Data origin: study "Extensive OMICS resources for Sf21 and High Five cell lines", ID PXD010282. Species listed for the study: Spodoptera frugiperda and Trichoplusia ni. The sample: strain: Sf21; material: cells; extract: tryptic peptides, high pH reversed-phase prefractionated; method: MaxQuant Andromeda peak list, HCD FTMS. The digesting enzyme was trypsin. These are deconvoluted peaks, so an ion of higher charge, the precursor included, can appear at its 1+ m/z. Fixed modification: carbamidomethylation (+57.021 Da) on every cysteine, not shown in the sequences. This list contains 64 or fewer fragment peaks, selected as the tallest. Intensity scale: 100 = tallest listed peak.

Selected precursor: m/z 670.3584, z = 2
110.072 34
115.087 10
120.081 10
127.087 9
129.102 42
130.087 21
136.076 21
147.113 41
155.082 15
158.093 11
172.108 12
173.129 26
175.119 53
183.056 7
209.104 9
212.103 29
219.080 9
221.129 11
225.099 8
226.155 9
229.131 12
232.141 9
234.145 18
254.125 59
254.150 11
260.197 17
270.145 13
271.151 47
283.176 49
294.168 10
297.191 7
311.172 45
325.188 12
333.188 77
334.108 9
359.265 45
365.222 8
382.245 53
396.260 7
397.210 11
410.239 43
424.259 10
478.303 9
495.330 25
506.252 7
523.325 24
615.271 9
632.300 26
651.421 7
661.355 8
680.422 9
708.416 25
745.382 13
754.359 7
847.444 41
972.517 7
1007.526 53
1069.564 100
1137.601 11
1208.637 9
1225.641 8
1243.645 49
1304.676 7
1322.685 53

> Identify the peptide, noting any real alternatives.
NRPGGILPSDSAR
Certainty: confident
Next best: none found

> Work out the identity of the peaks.
158.093,y1-NH3
175.119,y1
212.103,internal PGG
229.131,y2-NH3
254.125,b2-NH3
271.151,b2
325.188,internal PGGI
333.188,y3
615.271,y6-NH3
632.300,y6
661.355,precursor-H2O 2+
680.422,a7
708.416,b7
745.382,y7
972.517,y10
1007.526,b10
1069.564,y11
1208.637,y12-NH3